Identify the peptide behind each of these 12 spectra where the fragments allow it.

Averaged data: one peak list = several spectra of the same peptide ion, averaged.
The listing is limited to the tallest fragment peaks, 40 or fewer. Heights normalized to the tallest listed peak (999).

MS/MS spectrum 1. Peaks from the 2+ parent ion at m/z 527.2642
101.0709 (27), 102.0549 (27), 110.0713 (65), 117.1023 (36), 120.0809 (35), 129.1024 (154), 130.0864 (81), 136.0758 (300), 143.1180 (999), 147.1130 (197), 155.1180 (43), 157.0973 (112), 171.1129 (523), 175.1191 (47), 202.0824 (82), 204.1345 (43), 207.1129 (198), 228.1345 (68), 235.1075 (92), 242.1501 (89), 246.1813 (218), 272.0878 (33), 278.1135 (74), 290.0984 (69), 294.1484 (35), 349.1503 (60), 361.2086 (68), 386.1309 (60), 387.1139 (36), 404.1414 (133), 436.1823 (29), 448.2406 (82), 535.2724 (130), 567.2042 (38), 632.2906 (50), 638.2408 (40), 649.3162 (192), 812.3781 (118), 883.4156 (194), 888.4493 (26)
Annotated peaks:
| m/z | ion |
|---|---|
| 129.1024 | y1-18 |
| 130.0864 | y1-17 |
| 136.0758 | imm. Y |
| 143.1180 | a2 |
| 147.1130 | y1 |
| 171.1129 | b2 |
| 202.0824 | internal NS |
| 207.1129 | internal AY-28 |
| 235.1075 | internal AY |
| 242.1501 | b3 |
| 246.1813 | y2 |
| 272.0878 | internal SSD-18 |
| 278.1135 | internal YN |
| 290.0984 | internal SSD |
| 349.1503 | internal AYN |
| 361.2086 | y3 |
| 404.1414 | internal NSSD |
| 436.1823 | internal AYNS |
| 448.2406 | y4 |
| 535.2724 | y5 |
| 632.2906 | y6-17 |
| 649.3162 | y6 |
| 812.3781 | y7 |
| 883.4156 | y8 |
Candidates, best first:
  AVAYNSSDVK 99%
Molecular formula: C45H72N12O17 | Bond coverage: 8 of 9

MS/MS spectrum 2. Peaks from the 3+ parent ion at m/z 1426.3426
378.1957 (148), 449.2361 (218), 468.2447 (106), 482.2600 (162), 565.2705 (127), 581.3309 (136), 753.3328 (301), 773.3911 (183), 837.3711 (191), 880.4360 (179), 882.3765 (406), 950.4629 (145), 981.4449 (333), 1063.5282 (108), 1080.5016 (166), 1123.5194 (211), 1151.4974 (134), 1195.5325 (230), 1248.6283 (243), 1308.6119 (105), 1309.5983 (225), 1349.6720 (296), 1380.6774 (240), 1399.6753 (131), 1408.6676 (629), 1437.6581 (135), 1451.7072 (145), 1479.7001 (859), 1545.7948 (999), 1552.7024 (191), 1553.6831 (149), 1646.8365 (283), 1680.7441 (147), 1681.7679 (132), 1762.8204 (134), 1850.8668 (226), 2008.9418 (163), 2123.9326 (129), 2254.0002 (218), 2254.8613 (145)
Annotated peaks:
| m/z | ion |
|---|---|
| 378.1957 | y4 |
| 449.2361 | y5 |
| 837.3711 | y8 |
| 880.4360 | b7 |
| 950.4629 | y9 |
| 1123.5194 | b10 |
| 1248.6283 | y12 |
| 1309.5983 | b11 |
| 1349.6720 | y13 |
| 1380.6774 | a12 |
| 1399.6753 | y26^2 |
| 1408.6676 | b12 |
| 1451.7072 | a13 |
| 1479.7001 | b13 |
| 1545.7948 | y15 |
| 1646.8365 | y16 |
| 1762.8204 | b16 |
Candidates, best first:
  ARYDNFIGGEWVAPADGEYYQN[+0.9840]LTPVTGQLLC[+57.0215]EVASSGK 90%
Molecular formula: C190H282N48O63S | Bond coverage: 14 of 38

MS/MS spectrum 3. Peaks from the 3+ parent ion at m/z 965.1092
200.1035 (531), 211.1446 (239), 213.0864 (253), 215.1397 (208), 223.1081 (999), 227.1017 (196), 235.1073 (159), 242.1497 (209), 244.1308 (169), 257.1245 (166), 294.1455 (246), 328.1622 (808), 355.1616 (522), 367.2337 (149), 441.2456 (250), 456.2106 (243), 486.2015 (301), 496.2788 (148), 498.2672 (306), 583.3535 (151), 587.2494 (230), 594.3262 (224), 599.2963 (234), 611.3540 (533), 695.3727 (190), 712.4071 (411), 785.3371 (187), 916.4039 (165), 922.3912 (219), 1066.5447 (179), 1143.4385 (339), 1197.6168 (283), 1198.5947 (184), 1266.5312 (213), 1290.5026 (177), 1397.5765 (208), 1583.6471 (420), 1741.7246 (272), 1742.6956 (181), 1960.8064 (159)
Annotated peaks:
| m/z | ion |
|---|---|
| 200.1035 | b2 |
| 215.1397 | internal IT |
| 223.1081 | y2 |
| 227.1017 | internal PE |
| 242.1497 | internal QL |
| 257.1245 | internal QQ |
| 294.1455 | y3 |
| 328.1622 | b3 |
| 355.1616 | internal PEQ |
| 441.2456 | b4 |
| 456.2106 | internal TPEQ |
| 486.2015 | internal PEQM |
| 498.2672 | b5 |
| 583.3535 | a6 |
| 594.3262 | b6-17 |
| 611.3540 | b6 |
| 695.3727 | b7-17 |
| 712.4071 | b7 |
| 785.3371 | y7 |
| 922.3912 | y8 |
| 1066.5447 | b10 |
| 1197.6168 | b11 |
| 1266.5312 | y11 |
| 1397.5765 | y12 |
| 1583.6471 | y14 |
Candidates, best first:
  AQQLGITPEQMIGEMSQEHQTDFAGF 99%
Molecular formula: C124H189N33O43S2 | Bond coverage: 15 of 25

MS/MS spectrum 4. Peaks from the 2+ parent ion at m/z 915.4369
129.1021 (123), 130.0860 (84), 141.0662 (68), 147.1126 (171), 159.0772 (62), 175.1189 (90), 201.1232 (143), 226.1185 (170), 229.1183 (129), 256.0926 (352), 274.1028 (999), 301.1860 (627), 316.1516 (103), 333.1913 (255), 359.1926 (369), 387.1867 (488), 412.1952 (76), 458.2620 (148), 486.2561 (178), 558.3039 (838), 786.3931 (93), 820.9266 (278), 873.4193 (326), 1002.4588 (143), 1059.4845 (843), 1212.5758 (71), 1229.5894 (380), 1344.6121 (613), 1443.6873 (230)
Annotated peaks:
| m/z | ion |
|---|---|
| 129.1021 | y1-18 |
| 130.0860 | y1-17 |
| 141.0662 | b2-18 |
| 147.1126 | y1 |
| 159.0772 | b2 |
| 201.1232 | internal DL-28 |
| 226.1185 | internal PQ |
| 229.1183 | internal DL |
| 256.0926 | b3-18 |
| 274.1028 | b3 |
| 316.1516 | internal SDL |
| 333.1913 | y2 |
| 359.1926 | a4 |
| 387.1867 | b4 |
| 412.1952 | internal PQW |
| 458.2620 | a5 |
| 486.2561 | b5 |
| 558.3039 | y4 |
| 786.3931 | y6 |
| 873.4193 | y7 |
| 1002.4588 | y8 |
| 1059.4845 | y9 |
| 1229.5894 | y11 |
| 1344.6121 | y12 |
| 1443.6873 | y13 |
Candidates, best first:
  ASDLVDGLGESNNPQWK 99%
Molecular formula: C78H120N22O29 | Bond coverage: 12 of 16

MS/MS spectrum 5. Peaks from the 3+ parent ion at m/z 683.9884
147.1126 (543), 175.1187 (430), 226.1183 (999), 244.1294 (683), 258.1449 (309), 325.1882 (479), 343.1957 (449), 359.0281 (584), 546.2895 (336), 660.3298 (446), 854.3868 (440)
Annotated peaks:
| m/z | ion |
|---|---|
| 147.1126 | y1 |
| 226.1183 | b2-18 |
| 244.1294 | b2 |
| 258.1449 | y2-18 |
| 325.1882 | b3-18 |
| 343.1957 | b3 |
| 546.2895 | y5 |
| 660.3298 | y6 |
| 854.3868 | y15^2 |
Candidates, best first:
  DKVSNQQDDMTKNAQAEK 90%
Molecular formula: C81H136N26O34S | Bond coverage: 5 of 17

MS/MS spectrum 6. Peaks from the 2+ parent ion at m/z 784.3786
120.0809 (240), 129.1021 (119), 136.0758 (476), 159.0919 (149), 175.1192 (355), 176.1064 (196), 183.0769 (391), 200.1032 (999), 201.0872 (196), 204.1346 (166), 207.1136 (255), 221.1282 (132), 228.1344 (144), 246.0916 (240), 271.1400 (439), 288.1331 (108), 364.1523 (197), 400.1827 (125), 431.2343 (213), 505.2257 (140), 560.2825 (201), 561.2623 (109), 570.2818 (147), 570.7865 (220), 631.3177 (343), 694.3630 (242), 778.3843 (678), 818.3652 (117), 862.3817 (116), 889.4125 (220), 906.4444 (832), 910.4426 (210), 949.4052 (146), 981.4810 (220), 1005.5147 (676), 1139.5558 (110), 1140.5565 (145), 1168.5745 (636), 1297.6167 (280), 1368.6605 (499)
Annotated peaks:
| m/z | ion |
|---|---|
| 120.0809 | imm. F |
| 136.0758 | imm. Y |
| 175.1192 | y1 |
| 183.0769 | b2-17 |
| 200.1032 | b2 |
| 201.0872 | internal AE |
| 228.1344 | internal VQ |
| 271.1400 | b3 |
| 364.1523 | internal AEY |
| 400.1827 | b4 |
| 431.2343 | y3 |
| 560.2825 | y4 |
| 631.3177 | y5 |
| 778.3843 | y6 |
| 889.4125 | y7-17 |
| 906.4444 | y7 |
| 1005.5147 | y8 |
| 1168.5745 | y9 |
| 1297.6167 | y10 |
| 1368.6605 | y11 |
Candidates, best first:
  AQAEYVQFAEQQR 99%
Molecular formula: C68H102N20O23 | Bond coverage: 10 of 12

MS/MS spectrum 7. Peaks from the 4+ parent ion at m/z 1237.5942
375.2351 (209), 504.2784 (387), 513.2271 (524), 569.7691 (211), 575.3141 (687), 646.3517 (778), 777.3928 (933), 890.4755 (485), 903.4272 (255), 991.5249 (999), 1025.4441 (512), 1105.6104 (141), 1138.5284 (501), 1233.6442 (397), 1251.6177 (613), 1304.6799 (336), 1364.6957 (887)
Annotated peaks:
| m/z | ion |
|---|---|
| 375.2351 | y3 |
| 504.2784 | y4 |
| 513.2271 | b11^2 |
| 569.7691 | b12^2 |
| 575.3141 | y5 |
| 646.3517 | y6 |
| 777.3928 | y7 |
| 890.4755 | y8 |
| 991.5249 | y9 |
| 1025.4441 | b11 |
| 1138.5284 | b12 |
| 1233.6442 | y11 |
| 1251.6177 | b13 |
| 1304.6799 | y12 |
| 1364.6957 | b14 |
Candidates, best first:
  DGVHTAGAMNALLLPSGN[+0.9840]TFIADTYVNDEPDAEELAEITLMAAETVR 50%
  DGVHTAGAMNALLLPSGNTFIADTYVN[+0.9840]DEPDAEELAEITLMAAETVR 40%
Same sequence; the site is what is uncertain.

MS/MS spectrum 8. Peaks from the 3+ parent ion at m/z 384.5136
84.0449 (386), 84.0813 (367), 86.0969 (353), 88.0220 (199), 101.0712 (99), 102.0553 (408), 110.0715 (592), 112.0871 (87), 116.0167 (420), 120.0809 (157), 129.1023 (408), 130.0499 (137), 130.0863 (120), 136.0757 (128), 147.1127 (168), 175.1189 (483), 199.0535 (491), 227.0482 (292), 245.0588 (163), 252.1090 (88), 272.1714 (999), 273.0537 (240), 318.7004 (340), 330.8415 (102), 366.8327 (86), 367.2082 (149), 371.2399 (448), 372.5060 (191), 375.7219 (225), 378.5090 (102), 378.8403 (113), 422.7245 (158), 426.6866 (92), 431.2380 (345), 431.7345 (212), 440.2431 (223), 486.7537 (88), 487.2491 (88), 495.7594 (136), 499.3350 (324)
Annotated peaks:
| m/z | ion |
|---|---|
| 84.0449 | imm. E-18 |
| 84.0813 | imm. K-17 |
| 102.0553 | imm. E |
| 110.0715 | imm. H |
| 112.0871 | imm. R-17 |
| 116.0167 | a1 |
| 175.1189 | y1 |
| 245.0588 | a2 |
| 252.1090 | internal NH |
| 272.1714 | y2 |
| 273.0537 | b2 |
| 318.7004 | y5^2 |
| 367.2082 | y6-17^2 |
| 371.2399 | y3 |
| 375.7219 | y6^2 |
| 378.5090 | precursor-18^3 |
| 378.8403 | precursor-17^3 |
| 431.2380 | y7-18^2 |
| 431.7345 | y7-17^2 |
| 440.2431 | y7^2 |
| 495.7594 | y8-18^2 |
| 499.3350 | y4 |
Candidates, best first:
  C[+39.9949]EENHKVPR 99%
Bond coverage: 7 of 8

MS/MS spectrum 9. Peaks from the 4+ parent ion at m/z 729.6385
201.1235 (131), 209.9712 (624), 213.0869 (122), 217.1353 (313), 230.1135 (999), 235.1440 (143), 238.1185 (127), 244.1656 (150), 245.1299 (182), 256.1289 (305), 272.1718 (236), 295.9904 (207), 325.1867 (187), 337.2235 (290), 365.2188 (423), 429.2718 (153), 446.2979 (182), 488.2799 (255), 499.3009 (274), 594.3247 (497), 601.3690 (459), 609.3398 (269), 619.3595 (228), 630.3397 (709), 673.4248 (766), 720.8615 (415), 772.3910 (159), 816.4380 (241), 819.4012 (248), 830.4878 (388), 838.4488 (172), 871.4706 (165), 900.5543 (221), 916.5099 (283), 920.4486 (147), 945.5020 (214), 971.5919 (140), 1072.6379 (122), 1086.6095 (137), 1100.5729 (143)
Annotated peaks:
| m/z | ion |
|---|---|
| 230.1135 | internal TAG |
| 256.1289 | b3-18 |
| 325.1867 | internal PVQ |
| 429.2718 | y4-17 |
| 446.2979 | y4 |
| 488.2799 | b5 |
| 673.4248 | y7 |
| 772.3910 | b9-18 |
| 900.5543 | y9 |
| 971.5919 | y10 |
| 1072.6379 | y11 |
Candidates, best first:
  ATTITSGGTPVQIDNTAGSATANLGAVSLVK 60%

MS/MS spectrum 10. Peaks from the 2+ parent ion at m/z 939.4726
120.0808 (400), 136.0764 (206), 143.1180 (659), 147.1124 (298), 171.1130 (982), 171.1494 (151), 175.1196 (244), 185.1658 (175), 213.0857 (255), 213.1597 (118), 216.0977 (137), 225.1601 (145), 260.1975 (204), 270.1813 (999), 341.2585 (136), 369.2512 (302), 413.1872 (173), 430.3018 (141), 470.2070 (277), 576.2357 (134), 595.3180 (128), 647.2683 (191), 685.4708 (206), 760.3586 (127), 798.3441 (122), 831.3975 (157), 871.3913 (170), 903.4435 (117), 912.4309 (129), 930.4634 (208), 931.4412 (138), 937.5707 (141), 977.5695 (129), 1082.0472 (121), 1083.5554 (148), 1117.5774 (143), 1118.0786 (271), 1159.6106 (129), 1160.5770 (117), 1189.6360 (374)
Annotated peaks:
| m/z | ion |
|---|---|
| 136.0764 | imm. Y |
| 147.1124 | y1 |
| 260.1975 | y2 |
| 341.2585 | y3-18 |
| 430.3018 | y4 |
| 576.2357 | internal PDYEA |
| 595.3180 | y11^2 |
| 647.2683 | internal PDYEAA |
| 685.4708 | y7 |
| 930.4634 | precursor-18^2 |
| 977.5695 | y9 |
| 1189.6360 | y11 |
Candidates, best first:
  DEITTEPDYEAALAVLK 90%
Molecular formula: C83H132N18O31 | Bond coverage: 6 of 16

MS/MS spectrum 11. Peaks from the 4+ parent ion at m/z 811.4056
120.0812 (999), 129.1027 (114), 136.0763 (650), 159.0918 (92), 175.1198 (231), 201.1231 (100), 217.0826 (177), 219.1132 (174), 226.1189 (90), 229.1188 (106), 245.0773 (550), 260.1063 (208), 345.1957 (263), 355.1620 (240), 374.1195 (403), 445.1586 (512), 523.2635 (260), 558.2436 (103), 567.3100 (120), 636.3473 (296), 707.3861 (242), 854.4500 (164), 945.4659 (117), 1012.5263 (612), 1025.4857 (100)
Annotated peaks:
| m/z | ion |
|---|---|
| 120.0812 | imm. F |
| 136.0763 | imm. Y |
| 175.1198 | y1 |
| 217.0826 | a2 |
| 219.1132 | internal FA |
| 226.1189 | internal PQ |
| 245.0773 | b2 |
| 345.1957 | y6-18^2 |
| 355.1620 | internal PQE |
| 374.1195 | b3 |
| 445.1586 | b4 |
| 523.2635 | y4 |
| 558.2436 | b5 |
| 567.3100 | internal PQELV |
| 636.3473 | y5 |
| 707.3861 | y6 |
| 854.4500 | y7 |
| 1012.5263 | y9 |
| 1025.4857 | b9 |
Candidates, best first:
  DEEALPQELVFNVDYLGGQIGTFAINFSR 90%
Molecular formula: C147H220N36O47 | Bond coverage: 11 of 28

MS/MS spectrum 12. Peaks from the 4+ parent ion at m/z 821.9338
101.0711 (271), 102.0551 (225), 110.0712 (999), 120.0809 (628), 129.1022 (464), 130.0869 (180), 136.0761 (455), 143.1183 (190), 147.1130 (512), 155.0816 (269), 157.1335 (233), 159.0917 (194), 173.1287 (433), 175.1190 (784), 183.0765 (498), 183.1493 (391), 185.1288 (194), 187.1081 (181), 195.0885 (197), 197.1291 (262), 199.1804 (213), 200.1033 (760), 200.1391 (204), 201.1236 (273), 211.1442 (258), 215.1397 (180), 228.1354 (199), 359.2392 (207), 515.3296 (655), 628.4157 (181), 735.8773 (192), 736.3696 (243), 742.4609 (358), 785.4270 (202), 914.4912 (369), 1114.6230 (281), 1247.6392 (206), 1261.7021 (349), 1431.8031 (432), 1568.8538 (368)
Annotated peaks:
| m/z | ion |
|---|---|
| 101.0711 | imm. Q |
| 110.0712 | imm. H |
| 120.0809 | imm. F |
| 157.1335 | internal LA-28 |
| 173.1287 | internal SL-28 |
| 175.1190 | y1 |
| 183.0765 | b2-17 |
| 183.1493 | internal PI-28 |
| 185.1288 | internal LA |
| 195.0885 | internal HG |
| 200.1033 | b2 |
| 200.1391 | internal NL-28 |
| 201.1236 | internal SL |
| 211.1442 | internal PI |
| 228.1354 | internal NL |
| 359.2392 | y3 |
| 515.3296 | y5 |
| 628.4157 | y6 |
| 742.4609 | y7 |
| 1114.6230 | y11 |
| 1261.7021 | y12 |
| 1431.8031 | y14 |
| 1568.8538 | y15 |
Candidates, best first:
  AQTAQNQHNN[+0.9840]SPIVLVHGLFGSLDNLGVLAR 30%
  AQTAQNQHN[+0.9840]NSPIVLVHGLFGSLDNLGVLAR 30%
  AQTAQN[+0.9840]QHNNSPIVLVHGLFGSLDNLGVLAR 30%
Same sequence; the site is what is uncertain.

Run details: The sample originates from Escherichia coli. Ions fragmented via HCD.